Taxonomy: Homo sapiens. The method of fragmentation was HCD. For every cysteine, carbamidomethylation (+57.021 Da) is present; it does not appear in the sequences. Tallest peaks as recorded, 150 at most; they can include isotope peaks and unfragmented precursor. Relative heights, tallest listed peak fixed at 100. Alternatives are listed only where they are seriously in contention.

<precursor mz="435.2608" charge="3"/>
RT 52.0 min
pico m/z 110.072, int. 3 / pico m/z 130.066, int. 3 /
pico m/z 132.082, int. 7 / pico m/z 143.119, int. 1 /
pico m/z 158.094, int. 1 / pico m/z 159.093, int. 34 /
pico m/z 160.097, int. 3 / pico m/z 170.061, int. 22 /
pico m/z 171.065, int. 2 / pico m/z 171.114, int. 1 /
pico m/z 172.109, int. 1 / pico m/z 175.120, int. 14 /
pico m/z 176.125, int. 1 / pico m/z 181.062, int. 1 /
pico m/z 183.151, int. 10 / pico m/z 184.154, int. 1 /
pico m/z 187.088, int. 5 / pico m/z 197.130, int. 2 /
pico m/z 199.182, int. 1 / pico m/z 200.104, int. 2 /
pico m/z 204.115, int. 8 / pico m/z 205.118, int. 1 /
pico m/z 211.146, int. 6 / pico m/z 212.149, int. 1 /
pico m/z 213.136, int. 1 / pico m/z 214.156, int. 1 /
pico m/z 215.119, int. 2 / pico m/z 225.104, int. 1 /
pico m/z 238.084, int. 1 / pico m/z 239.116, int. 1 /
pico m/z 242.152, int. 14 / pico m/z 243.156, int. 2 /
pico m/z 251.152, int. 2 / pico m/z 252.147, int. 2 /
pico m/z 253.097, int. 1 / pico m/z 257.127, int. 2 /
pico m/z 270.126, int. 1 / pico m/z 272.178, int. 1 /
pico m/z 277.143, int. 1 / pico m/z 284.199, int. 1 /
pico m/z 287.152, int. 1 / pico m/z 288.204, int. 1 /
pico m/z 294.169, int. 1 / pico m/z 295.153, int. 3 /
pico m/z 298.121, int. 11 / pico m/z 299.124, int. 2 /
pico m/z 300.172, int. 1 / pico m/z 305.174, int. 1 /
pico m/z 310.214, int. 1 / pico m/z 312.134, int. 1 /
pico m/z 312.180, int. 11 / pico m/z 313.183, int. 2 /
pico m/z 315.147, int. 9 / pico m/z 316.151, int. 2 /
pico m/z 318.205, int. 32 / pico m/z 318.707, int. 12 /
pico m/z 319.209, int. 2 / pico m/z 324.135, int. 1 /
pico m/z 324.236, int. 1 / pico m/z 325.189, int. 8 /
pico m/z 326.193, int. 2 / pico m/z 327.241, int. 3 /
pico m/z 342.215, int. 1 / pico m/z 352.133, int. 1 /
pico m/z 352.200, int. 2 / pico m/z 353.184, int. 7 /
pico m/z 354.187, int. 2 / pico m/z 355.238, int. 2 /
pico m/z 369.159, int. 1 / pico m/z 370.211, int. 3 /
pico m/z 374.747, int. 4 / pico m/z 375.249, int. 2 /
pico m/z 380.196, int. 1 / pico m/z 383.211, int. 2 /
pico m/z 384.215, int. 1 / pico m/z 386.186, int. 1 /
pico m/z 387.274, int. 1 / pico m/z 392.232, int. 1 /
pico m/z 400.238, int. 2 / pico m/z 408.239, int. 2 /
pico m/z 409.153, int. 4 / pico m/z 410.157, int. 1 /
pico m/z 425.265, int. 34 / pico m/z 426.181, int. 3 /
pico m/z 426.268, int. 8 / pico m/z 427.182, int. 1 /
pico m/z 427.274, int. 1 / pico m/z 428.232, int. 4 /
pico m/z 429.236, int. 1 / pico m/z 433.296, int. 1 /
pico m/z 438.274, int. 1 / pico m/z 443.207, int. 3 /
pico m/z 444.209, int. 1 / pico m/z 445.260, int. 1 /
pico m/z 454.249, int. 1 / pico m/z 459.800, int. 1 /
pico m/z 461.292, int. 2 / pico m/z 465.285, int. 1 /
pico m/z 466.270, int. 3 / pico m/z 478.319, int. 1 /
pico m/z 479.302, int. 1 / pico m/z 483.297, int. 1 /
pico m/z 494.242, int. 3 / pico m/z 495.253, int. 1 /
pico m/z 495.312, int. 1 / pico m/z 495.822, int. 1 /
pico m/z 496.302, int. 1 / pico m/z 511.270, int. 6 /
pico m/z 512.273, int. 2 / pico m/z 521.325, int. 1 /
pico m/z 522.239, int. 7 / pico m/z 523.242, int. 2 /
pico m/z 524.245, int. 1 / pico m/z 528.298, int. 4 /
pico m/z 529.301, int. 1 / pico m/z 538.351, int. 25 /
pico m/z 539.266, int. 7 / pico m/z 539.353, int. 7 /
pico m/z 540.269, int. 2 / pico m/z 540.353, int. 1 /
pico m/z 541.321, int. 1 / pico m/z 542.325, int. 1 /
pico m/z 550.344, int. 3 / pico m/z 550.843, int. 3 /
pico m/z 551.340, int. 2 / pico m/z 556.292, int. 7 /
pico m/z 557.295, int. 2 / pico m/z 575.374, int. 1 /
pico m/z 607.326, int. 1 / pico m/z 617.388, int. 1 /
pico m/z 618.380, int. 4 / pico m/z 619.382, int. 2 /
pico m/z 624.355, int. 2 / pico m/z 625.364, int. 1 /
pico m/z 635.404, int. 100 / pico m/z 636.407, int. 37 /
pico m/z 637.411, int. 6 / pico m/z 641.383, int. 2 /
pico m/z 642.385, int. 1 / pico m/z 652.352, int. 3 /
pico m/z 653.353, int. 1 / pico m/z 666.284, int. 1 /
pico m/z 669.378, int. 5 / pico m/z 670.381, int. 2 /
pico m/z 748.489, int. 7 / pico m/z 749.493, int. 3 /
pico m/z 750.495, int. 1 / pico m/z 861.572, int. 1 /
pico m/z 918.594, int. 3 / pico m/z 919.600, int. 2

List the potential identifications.
#1 WQAGLLPLLHR, firm

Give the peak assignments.
* 110.072 = Imm-H
* 143.119 = int GL-CO
* 158.094 = y1-NH3
* 159.093 = Imm-W
* 160.097 = Imm-W M+1
* 171.114 = int GL
* 172.109 = int QA-CO
* 175.120 = y1
* 176.125 = y1 M+1
* 183.151 = int LP-CO
* 184.154 = int LP-CO M+1
* 200.104 = int QA
* 211.146 = int LP
* 212.149 = int LP M+1
* 213.136 = y3(2+)
* 242.152 = int AGL
* 243.156 = int AGL M+1
* 251.152 = int LH
* 257.127 = int QAG
* 284.199 = int GLL
* 287.152 = a2
* 294.169 = y2-H2O
* 295.153 = y2-NH3
* 298.121 = b2-NH3
* 299.124 = b2-NH3 M+1
* 312.180 = y2
* 313.183 = y2 M+1
* 315.147 = b2
* 316.151 = b2 M+1
* 318.205 = y5(2+)
* 318.707 = y5(2+) M+1
* 319.209 = y5(2+) M+2
* 355.238 = int AGLL
* 369.159 = b3-NH3
* 370.211 = int QAGL
* 374.747 = y6(2+)
* 375.249 = y6(2+) M+1
* 386.186 = b3
* 408.239 = y3-NH3
* 425.265 = y3
* 426.181 = b4-NH3
* 426.268 = y3 M+1
* 427.182 = b4-NH3 M+1
* 427.274 = y3 M+2
* 443.207 = b4
* 444.209 = b4 M+1
* 459.800 = y8(2+)
* 461.292 = int PLLH
* 521.325 = y4-NH3
* 528.298 = a5
* 529.301 = a5 M+1
* 538.351 = y4
* 539.266 = b5-NH3
* 539.353 = y4 M+1
* 540.269 = b5-NH3 M+1
* 540.353 = y4 M+2
* 556.292 = b5
* 557.295 = b5 M+1
* 618.380 = y5-NH3
* 619.382 = y5-NH3 M+1
* 635.404 = y5
* 636.407 = y5 M+1
* 637.411 = y5 M+2
* 641.383 = a6
* 642.385 = a6 M+1
* 652.352 = b6-NH3
* 653.353 = b6-NH3 M+1
* 669.378 = b6
* 670.381 = b6 M+1
* 748.489 = y6
* 749.493 = y6 M+1
* 750.495 = y6 M+2
* 861.572 = y7
* 918.594 = y8
* 919.600 = y8 M+1

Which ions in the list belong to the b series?
b2, b3, b4, b5 and b6.

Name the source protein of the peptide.
Protein farnesyltransferase subunit beta (FNTB, P49356), residues 303 to 313.

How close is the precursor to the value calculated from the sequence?
The calculated value is m/z 435.2593, and the resulting error is +3.4 ppm.

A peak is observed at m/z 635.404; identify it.
The signal at m/z 635.404 is annotated y5: the last 5 residues (PLLHR), charge 1+.